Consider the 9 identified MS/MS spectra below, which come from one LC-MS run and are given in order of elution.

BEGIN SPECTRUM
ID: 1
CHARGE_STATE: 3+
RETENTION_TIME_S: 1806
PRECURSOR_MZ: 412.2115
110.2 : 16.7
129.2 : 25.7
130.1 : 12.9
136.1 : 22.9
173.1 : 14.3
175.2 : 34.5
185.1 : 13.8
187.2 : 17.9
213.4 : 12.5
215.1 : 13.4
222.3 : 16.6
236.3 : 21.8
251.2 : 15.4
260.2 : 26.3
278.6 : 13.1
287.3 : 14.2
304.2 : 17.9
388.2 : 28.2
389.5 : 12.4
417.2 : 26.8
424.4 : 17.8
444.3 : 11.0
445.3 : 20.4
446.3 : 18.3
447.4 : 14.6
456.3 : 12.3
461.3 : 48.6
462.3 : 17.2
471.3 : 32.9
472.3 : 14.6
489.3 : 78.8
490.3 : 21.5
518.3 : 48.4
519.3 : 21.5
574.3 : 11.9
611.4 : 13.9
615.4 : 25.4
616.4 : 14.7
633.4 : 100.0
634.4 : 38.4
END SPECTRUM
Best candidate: RCQTIDTLER, 90%
Identified fragments: 175.2 -> y1 | 304.2 -> y2 | 417.2 -> y3 | 518.3 -> y4 | 633.4 -> y5 | 424.4 -> y7²⁺ | 260.2 -> b2 | 388.2 -> b3 | 489.3 -> b4 | 471.3 -> b4-H2O | 129.2 -> a1 | 461.3 -> a4 | 490.3 -> b4 M+1 | 519.3 -> y4 M+1 | 634.4 -> y5 M+1

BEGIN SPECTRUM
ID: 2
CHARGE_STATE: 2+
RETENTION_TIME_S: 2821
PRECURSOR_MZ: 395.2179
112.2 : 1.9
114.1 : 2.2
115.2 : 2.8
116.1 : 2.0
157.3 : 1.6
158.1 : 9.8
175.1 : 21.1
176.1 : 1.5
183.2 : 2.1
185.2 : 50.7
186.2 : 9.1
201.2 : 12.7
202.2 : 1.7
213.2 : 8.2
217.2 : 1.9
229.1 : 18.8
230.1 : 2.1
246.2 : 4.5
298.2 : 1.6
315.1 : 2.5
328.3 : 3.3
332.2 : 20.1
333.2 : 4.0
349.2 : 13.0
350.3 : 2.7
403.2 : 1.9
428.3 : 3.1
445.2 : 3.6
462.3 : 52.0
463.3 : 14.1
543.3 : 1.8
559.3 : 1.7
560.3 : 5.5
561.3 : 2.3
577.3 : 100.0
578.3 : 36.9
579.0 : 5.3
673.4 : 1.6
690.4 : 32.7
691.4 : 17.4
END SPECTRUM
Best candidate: VLDICAR, 90%
Identified fragments: 175.1 -> y1 | 246.2 -> y2 | 349.2 -> y3 | 462.3 -> y4 | 577.3 -> y5 | 690.4 -> y6 | 213.2 -> b2 | 328.3 -> b3 | 158.1 -> y1-NH3 | 229.1 -> y2-NH3 | 332.2 -> y3-NH3 | 445.2 -> y4-NH3 | 559.3 -> y5-H2O | 560.3 -> y5-NH3 | 185.2 -> a2 | 350.3 -> y3 M+1 | 463.3 -> y4 M+1 | 561.3 -> y5-NH3 M+1 | 578.3 -> y5 M+1 | 691.4 -> y6 M+1

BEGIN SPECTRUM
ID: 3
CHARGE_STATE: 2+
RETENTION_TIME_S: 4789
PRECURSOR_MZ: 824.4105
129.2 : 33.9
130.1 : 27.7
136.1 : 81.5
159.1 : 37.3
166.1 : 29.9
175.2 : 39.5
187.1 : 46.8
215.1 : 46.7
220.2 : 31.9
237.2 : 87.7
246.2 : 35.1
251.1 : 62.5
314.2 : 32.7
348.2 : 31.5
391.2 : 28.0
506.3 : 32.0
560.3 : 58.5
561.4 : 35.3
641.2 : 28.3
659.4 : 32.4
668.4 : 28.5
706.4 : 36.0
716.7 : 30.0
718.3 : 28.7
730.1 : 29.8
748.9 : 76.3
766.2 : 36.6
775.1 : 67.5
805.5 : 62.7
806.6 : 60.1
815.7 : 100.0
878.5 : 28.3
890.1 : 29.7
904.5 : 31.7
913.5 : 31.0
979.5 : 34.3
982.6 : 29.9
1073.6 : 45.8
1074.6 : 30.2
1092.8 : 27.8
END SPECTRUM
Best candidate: VHSECLTGDALFSLR, 90%
Identified fragments: 175.2 -> y1 | 706.4 -> y6 | 878.5 -> y8 | 979.5 -> y9 | 1092.8 -> y10 | 775.1 -> y14²⁺ | 237.2 -> b2 | 641.2 -> a6 | 815.7 -> precursor-H2O²⁺

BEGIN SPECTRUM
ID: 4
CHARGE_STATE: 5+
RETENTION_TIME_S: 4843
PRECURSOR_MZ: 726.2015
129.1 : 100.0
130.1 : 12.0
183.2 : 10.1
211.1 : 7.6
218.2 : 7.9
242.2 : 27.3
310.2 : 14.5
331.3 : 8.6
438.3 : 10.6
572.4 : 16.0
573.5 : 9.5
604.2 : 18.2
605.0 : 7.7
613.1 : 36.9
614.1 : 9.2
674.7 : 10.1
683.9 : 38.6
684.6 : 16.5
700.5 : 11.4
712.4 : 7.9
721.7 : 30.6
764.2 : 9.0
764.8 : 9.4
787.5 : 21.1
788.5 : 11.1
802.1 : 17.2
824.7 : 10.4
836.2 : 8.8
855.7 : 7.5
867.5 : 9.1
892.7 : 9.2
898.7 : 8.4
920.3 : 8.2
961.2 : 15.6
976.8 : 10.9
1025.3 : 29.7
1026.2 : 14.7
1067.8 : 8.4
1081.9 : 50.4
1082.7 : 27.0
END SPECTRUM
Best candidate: LKPLELTQTHWVTLHNIHQLPPDQSQIQLAK, 90%
Identified fragments: 218.2 -> y2 | 331.3 -> y3 | 572.4 -> y5 | 700.5 -> y6 | 787.5 -> y7 | 613.1 -> y11²⁺ | 242.2 -> b2 | 674.7 -> b11²⁺ | 1081.9 -> b18²⁺ | 721.7 -> b18³⁺ | 764.2 -> b19³⁺ | 976.8 -> b25³⁺ | 129.1 -> y1-H2O | 802.1 -> y14²⁺ or b20³⁺ | 788.5 -> y7 M+1

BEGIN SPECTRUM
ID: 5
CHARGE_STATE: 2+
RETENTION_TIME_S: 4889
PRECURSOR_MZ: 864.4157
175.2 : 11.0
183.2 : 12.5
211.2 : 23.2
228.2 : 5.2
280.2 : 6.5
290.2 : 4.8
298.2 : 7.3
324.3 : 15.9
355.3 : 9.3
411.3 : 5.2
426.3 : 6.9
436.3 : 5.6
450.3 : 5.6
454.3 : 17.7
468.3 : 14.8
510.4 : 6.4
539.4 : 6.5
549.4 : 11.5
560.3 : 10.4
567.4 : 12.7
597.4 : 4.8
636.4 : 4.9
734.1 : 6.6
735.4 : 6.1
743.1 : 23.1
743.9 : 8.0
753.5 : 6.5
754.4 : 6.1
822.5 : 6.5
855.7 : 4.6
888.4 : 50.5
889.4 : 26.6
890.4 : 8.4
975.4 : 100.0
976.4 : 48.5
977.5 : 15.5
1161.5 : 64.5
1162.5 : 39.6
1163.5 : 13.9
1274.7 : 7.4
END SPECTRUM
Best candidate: VGSPLLWSPNEEEDR, 99%
Identified fragments: 175.2 -> y1 | 290.2 -> y2 | 888.4 -> y7 | 975.4 -> y8 | 1161.5 -> y9 | 1274.7 -> y10 | 743.1 -> y12²⁺ | 454.3 -> b5 | 567.4 -> b6 | 753.5 -> b7 | 734.1 -> y12-H2O²⁺ | 436.3 -> b5-H2O | 549.4 -> b6-H2O | 735.4 -> b7-H2O | 822.5 -> b8-H2O | 426.3 -> a5 | 539.4 -> a6 | 889.4 -> y7 M+1 | 976.4 -> y8 M+1 | 1162.5 -> y9 M+1

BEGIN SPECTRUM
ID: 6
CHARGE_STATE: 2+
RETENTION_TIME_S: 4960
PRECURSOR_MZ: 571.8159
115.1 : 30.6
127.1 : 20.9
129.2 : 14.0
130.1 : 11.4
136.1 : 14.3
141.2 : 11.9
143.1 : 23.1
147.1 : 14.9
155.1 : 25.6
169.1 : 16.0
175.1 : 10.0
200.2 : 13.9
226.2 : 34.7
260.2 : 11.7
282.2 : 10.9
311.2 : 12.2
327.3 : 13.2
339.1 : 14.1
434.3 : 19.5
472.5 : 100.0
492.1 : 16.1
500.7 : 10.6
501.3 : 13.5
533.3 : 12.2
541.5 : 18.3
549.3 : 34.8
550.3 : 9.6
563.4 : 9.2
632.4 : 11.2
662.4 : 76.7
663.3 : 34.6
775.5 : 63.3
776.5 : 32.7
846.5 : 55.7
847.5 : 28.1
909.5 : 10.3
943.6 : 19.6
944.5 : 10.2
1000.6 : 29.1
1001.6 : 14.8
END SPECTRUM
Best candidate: AAGPALLDACLK, 90%
Identified fragments: 147.1 -> y1 | 260.2 -> y2 | 434.3 -> y4 | 549.3 -> y5 | 662.4 -> y6 | 775.5 -> y7 | 846.5 -> y8 | 943.6 -> y9 | 472.5 -> y9²⁺ | 1000.6 -> y10 | 143.1 -> b2 | 200.2 -> b3 | 129.2 -> y1-H2O | 115.1 -> a2 | 550.3 -> y5 M+1 | 663.3 -> y6 M+1 | 776.5 -> y7 M+1 | 847.5 -> y8 M+1 | 944.5 -> y9 M+1 | 1001.6 -> y10 M+1

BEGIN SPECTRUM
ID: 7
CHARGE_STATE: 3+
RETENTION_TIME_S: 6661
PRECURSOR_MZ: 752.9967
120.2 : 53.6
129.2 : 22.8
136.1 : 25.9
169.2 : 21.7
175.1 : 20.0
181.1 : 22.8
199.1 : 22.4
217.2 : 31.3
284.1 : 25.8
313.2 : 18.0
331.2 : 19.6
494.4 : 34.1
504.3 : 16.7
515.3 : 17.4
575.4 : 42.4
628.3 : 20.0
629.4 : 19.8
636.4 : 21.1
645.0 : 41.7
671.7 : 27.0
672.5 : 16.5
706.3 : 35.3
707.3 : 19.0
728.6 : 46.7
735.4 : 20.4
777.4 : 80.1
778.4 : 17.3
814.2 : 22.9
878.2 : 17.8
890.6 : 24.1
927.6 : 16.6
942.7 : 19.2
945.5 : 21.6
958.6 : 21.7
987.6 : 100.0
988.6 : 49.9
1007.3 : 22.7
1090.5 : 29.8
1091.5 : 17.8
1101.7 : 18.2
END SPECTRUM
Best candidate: ENSMACVSFPTCPLAMAEAER, 90%
Identified fragments: 175.1 -> y1 | 504.3 -> y4 | 575.4 -> y5 | 706.3 -> y6 | 777.4 -> y7 | 890.6 -> y8 | 987.6 -> y9 | 494.4 -> y9²⁺ | 1090.5 -> y10 | 645.0 -> y12²⁺ | 331.2 -> b3 | 735.4 -> b7 | 313.2 -> b3-H2O | 515.3 -> b5-H2O | 120.2 -> immonium F | 707.3 -> y6 M+1 | 778.4 -> y7 M+1 | 988.6 -> y9 M+1 | 1091.5 -> y10 M+1

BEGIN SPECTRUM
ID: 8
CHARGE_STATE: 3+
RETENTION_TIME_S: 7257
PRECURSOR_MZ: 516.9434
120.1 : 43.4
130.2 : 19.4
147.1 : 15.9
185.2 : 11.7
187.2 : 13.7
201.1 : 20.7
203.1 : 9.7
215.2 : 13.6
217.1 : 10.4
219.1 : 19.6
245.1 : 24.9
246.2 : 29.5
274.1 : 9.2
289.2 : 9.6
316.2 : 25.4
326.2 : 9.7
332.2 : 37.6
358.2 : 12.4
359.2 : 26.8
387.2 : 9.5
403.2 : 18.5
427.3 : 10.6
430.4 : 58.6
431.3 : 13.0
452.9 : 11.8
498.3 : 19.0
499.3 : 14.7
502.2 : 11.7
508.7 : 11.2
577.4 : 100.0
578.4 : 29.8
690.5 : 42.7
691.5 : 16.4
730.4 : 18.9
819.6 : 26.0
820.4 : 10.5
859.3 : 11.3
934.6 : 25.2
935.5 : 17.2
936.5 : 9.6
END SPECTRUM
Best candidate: LSDAEVDELFALVK, 99%
Identified fragments: 147.1 -> y1 | 246.2 -> y2 | 430.4 -> y4 | 577.4 -> y5 | 289.2 -> y5²⁺ | 690.5 -> y6 | 819.6 -> y7 | 934.6 -> y8 | 201.1 -> b2 | 316.2 -> b3 | 387.2 -> b4 | 730.4 -> b7 | 859.3 -> b8 | 498.3 -> b5-H2O | 359.2 -> y3 or a4 | 120.1 -> immonium F | 431.3 -> y4 M+1 | 578.4 -> y5 M+1 | 691.5 -> y6 M+1 | 820.4 -> y7 M+1 | 935.5 -> y8 M+1

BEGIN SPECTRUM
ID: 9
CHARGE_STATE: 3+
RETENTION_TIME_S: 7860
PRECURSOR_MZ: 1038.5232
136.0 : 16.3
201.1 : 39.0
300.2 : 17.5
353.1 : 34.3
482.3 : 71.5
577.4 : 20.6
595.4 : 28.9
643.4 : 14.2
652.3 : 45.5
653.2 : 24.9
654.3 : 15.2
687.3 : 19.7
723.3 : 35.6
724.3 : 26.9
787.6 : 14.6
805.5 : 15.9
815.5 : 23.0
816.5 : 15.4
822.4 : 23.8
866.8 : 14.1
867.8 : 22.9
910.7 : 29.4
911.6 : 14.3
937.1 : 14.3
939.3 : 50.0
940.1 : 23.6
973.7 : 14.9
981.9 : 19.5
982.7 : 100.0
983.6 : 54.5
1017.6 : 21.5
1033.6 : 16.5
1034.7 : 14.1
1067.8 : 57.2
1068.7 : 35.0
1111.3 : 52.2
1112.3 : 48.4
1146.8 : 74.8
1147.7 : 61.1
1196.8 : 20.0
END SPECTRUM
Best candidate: [-17.0265]-QAVAEIGAVASGISGSGPTLFALCDKPDTAQR, 90%
Identified fragments: 687.3 -> y6 | 815.5 -> y7 | 1033.6 -> y9 | 910.7 -> y17²⁺ | 939.3 -> y18²⁺ | 982.7 -> y19²⁺ | 1067.8 -> y21²⁺ | 1111.3 -> y22²⁺ | 1146.8 -> y23²⁺ | 353.1 -> b4 | 482.3 -> b5 | 595.4 -> b6 | 652.3 -> b7 | 723.3 -> b8 | 822.4 -> b9 | 973.7 -> y19-H2O²⁺ | 577.4 -> b6-H2O | 866.8 -> y16²⁺ or b20-H2O²⁺ | 653.2 -> b7 M+1 | 816.5 -> y7 M+1

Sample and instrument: The digestion used trypsin. Measured on Orbitrap Fusion (HCD). Low-resolution MS/MS; allow 0.5 m/z on fragment masses.